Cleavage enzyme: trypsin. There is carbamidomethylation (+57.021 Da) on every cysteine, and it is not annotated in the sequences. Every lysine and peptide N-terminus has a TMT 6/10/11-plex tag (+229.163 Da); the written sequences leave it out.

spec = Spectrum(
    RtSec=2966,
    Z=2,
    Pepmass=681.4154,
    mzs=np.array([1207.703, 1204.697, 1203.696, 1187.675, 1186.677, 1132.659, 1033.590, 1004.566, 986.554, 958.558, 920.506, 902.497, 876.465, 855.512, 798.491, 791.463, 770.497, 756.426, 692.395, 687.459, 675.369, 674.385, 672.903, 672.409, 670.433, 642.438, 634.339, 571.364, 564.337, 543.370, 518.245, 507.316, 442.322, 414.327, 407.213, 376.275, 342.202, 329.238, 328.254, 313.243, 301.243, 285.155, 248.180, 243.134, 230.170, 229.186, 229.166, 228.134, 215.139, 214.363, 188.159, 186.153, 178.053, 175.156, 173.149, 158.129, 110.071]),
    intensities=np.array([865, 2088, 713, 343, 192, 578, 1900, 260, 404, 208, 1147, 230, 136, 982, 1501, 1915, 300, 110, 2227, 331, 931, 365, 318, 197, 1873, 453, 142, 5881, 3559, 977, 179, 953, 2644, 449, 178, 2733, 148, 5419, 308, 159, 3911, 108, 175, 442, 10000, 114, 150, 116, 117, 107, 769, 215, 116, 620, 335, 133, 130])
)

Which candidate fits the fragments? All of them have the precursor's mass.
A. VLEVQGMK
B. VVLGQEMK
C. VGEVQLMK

VLEVQGMK (A).

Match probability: 99%
Marked peaks: 376.28 -> y1; 507.32 -> y2; 564.34 -> y3; 692.40 -> y4; 791.46 -> y5; 920.51 -> y6; 1033.59 -> y7; 329.24 -> b1; 442.32 -> b2; 571.36 -> b3; 670.43 -> b4; 798.49 -> b5; 855.51 -> b6; 986.55 -> b7; 674.39 -> y4-H2O; 675.37 -> y4-NH3; 902.50 -> y6-H2O; 301.24 -> a1; 414.33 -> a2; 543.37 -> a3; 642.44 -> a4; 770.50 -> a5; 958.56 -> a7; 672.41 -> parent-H2O++; 672.90 -> parent-NH3++; 215.14 -> int(LE-CO); 228.13 -> int(VQ); 243.13 -> int(LE); 285.16 -> int(VQG); 342.20 -> int(LEV); 230.17 -> cleaved tag